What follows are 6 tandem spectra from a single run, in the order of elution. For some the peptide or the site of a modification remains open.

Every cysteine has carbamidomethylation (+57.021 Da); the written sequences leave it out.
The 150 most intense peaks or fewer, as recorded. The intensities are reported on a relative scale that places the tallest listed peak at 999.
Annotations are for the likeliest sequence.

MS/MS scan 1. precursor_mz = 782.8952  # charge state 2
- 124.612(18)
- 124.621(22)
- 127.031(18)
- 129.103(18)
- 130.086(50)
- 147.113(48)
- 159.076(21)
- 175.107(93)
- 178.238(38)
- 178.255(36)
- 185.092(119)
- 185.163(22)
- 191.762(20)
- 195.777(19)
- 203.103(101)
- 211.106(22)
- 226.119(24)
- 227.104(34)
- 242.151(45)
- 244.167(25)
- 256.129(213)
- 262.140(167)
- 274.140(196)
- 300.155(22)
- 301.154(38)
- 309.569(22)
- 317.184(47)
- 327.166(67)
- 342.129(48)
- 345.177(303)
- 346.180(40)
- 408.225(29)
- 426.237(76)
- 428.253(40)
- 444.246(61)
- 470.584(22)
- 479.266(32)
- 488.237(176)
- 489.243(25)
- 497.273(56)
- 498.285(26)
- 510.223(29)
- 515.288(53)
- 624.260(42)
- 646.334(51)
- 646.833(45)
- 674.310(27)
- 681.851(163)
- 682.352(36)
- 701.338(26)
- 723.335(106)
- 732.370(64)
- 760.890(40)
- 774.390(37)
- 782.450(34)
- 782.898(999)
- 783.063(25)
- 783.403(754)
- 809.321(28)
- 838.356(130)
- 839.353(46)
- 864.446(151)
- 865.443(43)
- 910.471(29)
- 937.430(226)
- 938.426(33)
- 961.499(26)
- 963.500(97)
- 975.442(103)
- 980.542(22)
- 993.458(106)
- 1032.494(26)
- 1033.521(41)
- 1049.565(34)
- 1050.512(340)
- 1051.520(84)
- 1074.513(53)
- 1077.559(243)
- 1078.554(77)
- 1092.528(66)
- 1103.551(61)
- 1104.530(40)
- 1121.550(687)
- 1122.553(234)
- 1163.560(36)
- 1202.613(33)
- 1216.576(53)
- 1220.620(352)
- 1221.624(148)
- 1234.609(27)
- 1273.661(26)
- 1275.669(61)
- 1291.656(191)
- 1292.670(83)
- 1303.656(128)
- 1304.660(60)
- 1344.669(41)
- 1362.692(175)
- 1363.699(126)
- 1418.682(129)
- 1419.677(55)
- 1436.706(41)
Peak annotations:
y1 +K: 147.11
y2 +D: 262.14
y4 +PE: 488.24
y7 +D[Cation:Na]VN: 838.36
y8 +V: 937.43
y9 +L: 1050.51
y10 +A: 1121.55
y11 +V: 1220.62
y12 +A: 1291.66
y12++: 646.33
y13 +A: 1362.69
y13++: 681.85
y14++ +T: 732.37
b2 +TT: 203.10
b3 +A: 274.14
b4 +A: 345.18
b5 +V: 444.25
b6 +A: 515.29
b9 +LVD[Cation:Na]: 864.45
b11 +VN: 1077.56
b13 +PE: 1303.66
b14 +D: 1418.68
y1-H2O: 129.10
y1-NH3: 130.09
y9-H2O: 1032.49
y10-H2O: 1103.55
y10-NH3: 1104.53
y11-H2O: 1202.61
y13-H2O: 1344.67
b2-H2O: 185.09
b3-H2O: 256.13
b4-H2O: 327.17
b5-H2O: 426.24
b6-H2O: 497.27
a2: 175.11
a4: 317.18
a11: 1049.57
precursor-NH3++: 774.39
precursor++: 782.90
internal-PE: 227.10
internal-AAV: 242.15
internal-PED: 342.13
b4 isotope: 346.18
y4 isotope: 489.24
y12++ isotope: 646.83
y13++ isotope: 682.35
precursor++ isotope: 783.40
y7 isotope: 839.35
b9 isotope: 865.44
y8 isotope: 938.43
y9 isotope: 1051.52
b11 isotope: 1078.55
y10 isotope: 1122.55
y11 isotope: 1221.62
y12 isotope: 1292.67
b13 isotope: 1304.66
y13 isotope: 1363.70
b14 isotope: 1419.68
Putative IDs:
  TTAAVALVDVNPEDK + a sodium ion in place of a proton (+21.982 Da) (site open), probability 90%

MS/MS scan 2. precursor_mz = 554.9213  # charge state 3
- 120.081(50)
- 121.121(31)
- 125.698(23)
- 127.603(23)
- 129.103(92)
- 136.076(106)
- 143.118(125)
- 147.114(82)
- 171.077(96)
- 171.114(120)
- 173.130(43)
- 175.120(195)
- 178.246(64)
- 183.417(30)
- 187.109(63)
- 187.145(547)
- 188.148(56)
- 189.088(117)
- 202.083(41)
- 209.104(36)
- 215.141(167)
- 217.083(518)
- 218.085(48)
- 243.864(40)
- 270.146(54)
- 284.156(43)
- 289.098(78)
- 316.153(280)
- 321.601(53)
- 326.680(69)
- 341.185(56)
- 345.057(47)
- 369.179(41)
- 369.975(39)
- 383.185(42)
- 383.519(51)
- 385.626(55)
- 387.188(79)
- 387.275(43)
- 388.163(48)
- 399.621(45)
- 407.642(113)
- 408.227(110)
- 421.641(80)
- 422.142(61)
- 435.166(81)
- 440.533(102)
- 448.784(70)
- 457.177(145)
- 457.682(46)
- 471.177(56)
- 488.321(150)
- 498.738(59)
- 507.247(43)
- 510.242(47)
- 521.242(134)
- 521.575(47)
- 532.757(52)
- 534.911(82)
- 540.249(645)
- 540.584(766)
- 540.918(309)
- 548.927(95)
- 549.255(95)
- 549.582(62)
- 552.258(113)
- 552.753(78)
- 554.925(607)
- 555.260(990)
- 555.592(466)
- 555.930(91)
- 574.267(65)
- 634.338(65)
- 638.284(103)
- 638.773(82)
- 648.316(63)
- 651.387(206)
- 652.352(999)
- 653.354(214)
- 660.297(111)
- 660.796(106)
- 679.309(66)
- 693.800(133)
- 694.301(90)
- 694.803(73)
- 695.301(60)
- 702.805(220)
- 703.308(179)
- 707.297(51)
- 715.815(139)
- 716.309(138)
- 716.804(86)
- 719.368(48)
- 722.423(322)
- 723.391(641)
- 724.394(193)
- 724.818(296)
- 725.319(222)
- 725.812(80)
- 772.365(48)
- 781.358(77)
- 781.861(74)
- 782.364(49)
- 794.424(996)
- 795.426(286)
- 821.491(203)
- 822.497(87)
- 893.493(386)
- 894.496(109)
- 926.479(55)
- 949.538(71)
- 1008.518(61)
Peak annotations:
y1 +R: 175.12
y3 +VI: 387.28
y4 +T: 488.32
y5 +Y: 651.39
y6 +A: 722.42
y7 +V: 821.49
y8 +Q: 949.54
y11++ +GD[Cation:Ca]C: 660.30
y11+++: 440.53
y12++ +E: 724.82
y13++ +L: 781.36
y13+++: 521.24
b2 +TL: 215.14
y12-H2O++: 715.82
y13-H2O++: 772.37
a2: 187.15
precursor-H2O+++: 548.93
precursor+++: 554.93
imm(Y): 136.08
a2 isotope: 188.15
y13+++ isotope: 521.58
precursor+++ isotope: 555.26
precursor+++ 2nd isotope: 555.59
precursor+++ 3rd isotope: 555.93
y11++ isotope: 660.80
y12++ isotope: 725.32
y13++ isotope: 781.86
y13++ 2nd isotope: 782.36
y7 isotope: 822.50
Putative IDs:
  TLEGDCQVAYTVIR, carrying a calcium ion in place of two protons (+37.947 Da) at an undetermined site, probability 90%

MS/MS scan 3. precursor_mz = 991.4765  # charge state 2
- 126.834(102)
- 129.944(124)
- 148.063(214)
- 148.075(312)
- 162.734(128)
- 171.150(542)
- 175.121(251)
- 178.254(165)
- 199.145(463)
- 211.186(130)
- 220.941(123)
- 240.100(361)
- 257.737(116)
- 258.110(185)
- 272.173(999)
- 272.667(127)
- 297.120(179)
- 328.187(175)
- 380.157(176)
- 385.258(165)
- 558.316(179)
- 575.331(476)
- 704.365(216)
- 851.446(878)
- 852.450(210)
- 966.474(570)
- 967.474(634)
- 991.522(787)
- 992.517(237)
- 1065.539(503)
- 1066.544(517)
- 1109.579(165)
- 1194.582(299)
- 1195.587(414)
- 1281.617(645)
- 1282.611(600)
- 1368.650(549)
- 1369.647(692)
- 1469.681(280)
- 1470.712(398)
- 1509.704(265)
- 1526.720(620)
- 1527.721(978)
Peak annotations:
y1 +R: 175.12
y2 +P: 272.17
y3 +I: 385.26
y4 +W[Trp->Kynurenin]: 575.33
y6 +FE: 851.45
y7 +D: 966.47
y8 +V: 1065.54
y9 +E: 1194.58
y10 +S: 1281.62
y11 +S: 1368.65
y12 +T: 1469.68
y13 +G: 1526.72
b2 +VV: 199.15
b3 +E: 328.19
y13-NH3: 1509.70
a2: 171.15
internal-EQ-H2O: 240.10
internal-EQ: 258.11
y6 isotope: 852.45
y7 isotope: 967.47
y8 isotope: 1066.54
y9 isotope: 1195.59
y10 isotope: 1282.61
y11 isotope: 1369.65
y13 isotope: 1527.72
Putative IDs:
  VVEQGTSSEVDFEW[Trp->Kynurenin]IPR, probability 90%
Chemical formula: C87H132N22O31
Explained intensity: 76%

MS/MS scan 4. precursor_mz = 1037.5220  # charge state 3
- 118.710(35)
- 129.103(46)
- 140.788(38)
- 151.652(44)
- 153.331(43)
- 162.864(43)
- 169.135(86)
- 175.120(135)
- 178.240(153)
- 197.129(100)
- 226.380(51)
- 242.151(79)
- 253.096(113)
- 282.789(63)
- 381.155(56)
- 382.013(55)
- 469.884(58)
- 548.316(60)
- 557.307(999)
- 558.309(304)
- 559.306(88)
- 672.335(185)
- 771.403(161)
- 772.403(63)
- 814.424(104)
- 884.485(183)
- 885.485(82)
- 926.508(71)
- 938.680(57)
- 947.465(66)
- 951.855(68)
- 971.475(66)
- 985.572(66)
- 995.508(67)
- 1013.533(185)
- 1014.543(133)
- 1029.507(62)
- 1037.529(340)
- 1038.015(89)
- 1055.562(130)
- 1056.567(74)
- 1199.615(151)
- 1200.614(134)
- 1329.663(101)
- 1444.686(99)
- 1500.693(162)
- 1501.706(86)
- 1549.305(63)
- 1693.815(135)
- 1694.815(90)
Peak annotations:
y1 +R: 175.12
y5: 557.31
y6 +D: 672.34
y7 +V: 771.40
y8 +I: 884.49
y9 +E: 1013.53
y10 +W: 1199.62
y13 +GDE: 1500.69
b2 +IQ: 242.15
b8: 926.51
b9 +E: 1055.56
y9-H2O: 995.51
b18-NH3++: 947.47
internal-PV-CO: 169.14
internal-PV: 197.13
y5 isotope: 558.31
y7 isotope: 772.40
y8 isotope: 885.49
y9 isotope: 1014.54
b9 isotope: 1056.57
y10 isotope: 1200.61
y13 isotope: 1501.71
Putative IDs:
  IQKPTMNIEPVVTSAGDEWEIVDPIGDR at M+1, probability 90%
Chemical formula: C136H217N35O46S
Explained intensity: 61%

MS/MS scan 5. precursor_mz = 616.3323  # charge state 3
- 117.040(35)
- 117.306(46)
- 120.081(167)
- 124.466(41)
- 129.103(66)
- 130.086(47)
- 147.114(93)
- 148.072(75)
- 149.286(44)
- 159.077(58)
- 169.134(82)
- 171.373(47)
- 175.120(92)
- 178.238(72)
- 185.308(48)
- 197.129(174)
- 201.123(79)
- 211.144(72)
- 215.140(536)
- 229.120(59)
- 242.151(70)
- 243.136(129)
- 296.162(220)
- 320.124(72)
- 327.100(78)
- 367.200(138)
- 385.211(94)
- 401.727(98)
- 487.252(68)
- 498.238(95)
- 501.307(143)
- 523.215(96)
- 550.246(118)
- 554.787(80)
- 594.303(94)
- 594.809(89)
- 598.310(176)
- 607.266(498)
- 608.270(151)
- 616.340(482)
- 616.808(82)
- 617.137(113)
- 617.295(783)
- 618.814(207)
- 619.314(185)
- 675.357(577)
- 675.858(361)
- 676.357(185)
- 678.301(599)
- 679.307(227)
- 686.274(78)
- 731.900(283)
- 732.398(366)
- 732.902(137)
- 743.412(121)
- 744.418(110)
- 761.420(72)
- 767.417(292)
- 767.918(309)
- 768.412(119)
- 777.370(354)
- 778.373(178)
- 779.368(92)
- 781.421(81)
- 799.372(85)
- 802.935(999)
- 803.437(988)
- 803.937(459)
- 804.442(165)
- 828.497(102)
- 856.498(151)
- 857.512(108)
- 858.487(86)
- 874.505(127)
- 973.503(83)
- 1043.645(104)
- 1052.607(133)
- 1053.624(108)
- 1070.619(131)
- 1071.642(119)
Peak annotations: -
Putative IDs: not identified

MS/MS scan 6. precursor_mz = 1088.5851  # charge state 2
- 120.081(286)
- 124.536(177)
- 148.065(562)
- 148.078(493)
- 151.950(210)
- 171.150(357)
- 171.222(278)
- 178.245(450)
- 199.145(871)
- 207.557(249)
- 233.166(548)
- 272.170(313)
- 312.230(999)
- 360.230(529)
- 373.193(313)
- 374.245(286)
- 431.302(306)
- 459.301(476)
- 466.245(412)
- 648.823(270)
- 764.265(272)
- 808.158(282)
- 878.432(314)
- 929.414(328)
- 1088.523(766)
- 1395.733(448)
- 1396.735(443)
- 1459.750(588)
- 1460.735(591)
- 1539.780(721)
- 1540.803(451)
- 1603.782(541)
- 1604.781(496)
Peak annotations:
y7: 878.43
y12: 1459.75
y14 +GS: 1603.78
b2 +VV: 199.15
b3 +L: 312.23
b4 +F: 459.30
a2: 171.15
a4: 431.30
internal-VLF: 360.23
internal-LFI: 374.25
imm(F): 120.08
y14 isotope: 1604.78
Putative IDs:
  VVLFIGSPLEEIEM[Oxidation]NELVK at M+1, probability 90%
Chemical formula: C99H163N21O31S
Explained intensity: 41%

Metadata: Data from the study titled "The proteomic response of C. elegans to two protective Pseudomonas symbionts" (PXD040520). Species sampled: Caenorhabditis elegans. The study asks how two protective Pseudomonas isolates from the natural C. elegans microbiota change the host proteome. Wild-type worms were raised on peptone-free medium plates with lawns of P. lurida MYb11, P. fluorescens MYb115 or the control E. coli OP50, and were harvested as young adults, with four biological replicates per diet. Experimental condition: material: whole body; genotype: wild type; treatment: Pseudomonas lurida MYb11; time: 12 h post L4 (young adult); medium: peptone-free medium plates. The enzyme used for digestion was trypsin. Which instrument and fragmentation? Orbitrap Fusion Lumos and HCD.